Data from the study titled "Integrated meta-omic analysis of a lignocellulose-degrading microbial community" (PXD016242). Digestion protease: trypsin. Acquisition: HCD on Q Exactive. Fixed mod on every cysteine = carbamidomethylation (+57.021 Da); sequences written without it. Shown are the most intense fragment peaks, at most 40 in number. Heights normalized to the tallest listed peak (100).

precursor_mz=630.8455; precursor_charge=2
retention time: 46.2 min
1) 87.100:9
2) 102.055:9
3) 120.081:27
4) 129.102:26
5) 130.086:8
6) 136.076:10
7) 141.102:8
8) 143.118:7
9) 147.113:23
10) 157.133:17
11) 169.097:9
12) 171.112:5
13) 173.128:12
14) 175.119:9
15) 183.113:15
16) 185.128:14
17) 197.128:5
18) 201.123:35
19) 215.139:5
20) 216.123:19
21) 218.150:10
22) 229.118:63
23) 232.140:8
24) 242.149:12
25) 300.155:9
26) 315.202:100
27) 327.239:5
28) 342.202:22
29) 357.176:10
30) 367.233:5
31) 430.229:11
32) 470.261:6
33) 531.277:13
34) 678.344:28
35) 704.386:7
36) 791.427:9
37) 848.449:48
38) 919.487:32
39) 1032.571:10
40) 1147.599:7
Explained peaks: y1 147.113; y2 218.150; y3 315.202; y4 430.229; y5 531.277; y6 678.344; y7 791.427; y8 848.449; y9 919.487; y10 1032.571; y11 1147.599; b2 229.118; b3 342.202; b5 470.261; y1-18 129.102; y1-17 130.086; a2 201.123; PA-28 internal 141.102; GL-28 internal 143.118; LA-28 internal 157.133; PA internal 169.097; GL internal 171.112; LA internal 185.128; LAG internal 242.149; DLA internal 300.155; DLAG internal 357.176; imm. F 120.081
Peptide candidates:
#1 LDLAGLFTDPAK 99%
Modified residues: none
Chemical formula: C58H93N13O18
Calculated monoisotopic mass: 1259.6762 Da
Precursor error: +0.2 ppm
Matched intensity: 83%
Bond coverage: 11 of 11
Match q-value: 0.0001
Protein match: Xanthine/uracil/vitamin C permease (Cthe_1251, A3DEV4)
Measured neutral mass: 1259.676 Da
Residues the ladder does not order: none